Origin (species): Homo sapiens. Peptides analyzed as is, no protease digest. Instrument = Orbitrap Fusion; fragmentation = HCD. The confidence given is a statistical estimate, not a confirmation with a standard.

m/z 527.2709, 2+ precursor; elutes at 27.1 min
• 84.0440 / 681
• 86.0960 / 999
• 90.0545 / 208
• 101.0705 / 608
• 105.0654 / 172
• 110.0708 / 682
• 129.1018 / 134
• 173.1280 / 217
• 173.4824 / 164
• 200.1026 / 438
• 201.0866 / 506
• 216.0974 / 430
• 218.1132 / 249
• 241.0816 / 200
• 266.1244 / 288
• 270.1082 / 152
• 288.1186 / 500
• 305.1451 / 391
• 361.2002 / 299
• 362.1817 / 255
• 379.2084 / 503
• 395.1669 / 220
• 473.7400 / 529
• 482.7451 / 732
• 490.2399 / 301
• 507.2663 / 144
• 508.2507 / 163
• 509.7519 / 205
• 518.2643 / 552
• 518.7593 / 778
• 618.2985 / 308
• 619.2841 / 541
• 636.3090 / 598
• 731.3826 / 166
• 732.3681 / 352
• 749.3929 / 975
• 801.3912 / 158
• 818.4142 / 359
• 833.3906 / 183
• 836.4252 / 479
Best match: QLHQEISQA 99%
Mods: none | Precursor error: +2.1 ppm | Intensity explained: 90% | Bond coverage: 6 of 8 | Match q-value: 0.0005 | Protein match: Mitochondrial Rho GTPase 1 (RHOT1, Q8IXI2) | Protein's organism: Homo sapiens
Peak identities:
84.0440: imm(E-H2O)
86.0960: imm(L/I)
90.0545: y1
101.0705: a1
110.0708: imm(H)
200.1026: y2-H2O
201.0866: y2-NH3
216.0974: int. SQ
218.1132: y2
266.1244: int. HQ
288.1186: y3-NH3
305.1451: y3
361.2002: b3-H2O
362.1817: b3-NH3
379.2084: b3
395.1669: int. HQE
473.7400: b8-H2O^2+
482.7451: b8^2+
490.2399: b4-NH3
507.2663: b4
508.2507: int. LHQE
518.2643: p-H2O^2+
518.7593: p-NH3^2+
618.2985: b5-H2O
619.2841: b5-NH3
636.3090: b5
731.3826: b6-H2O
732.3681: b6-NH3
749.3929: b6
818.4142: b7-H2O
836.4252: b7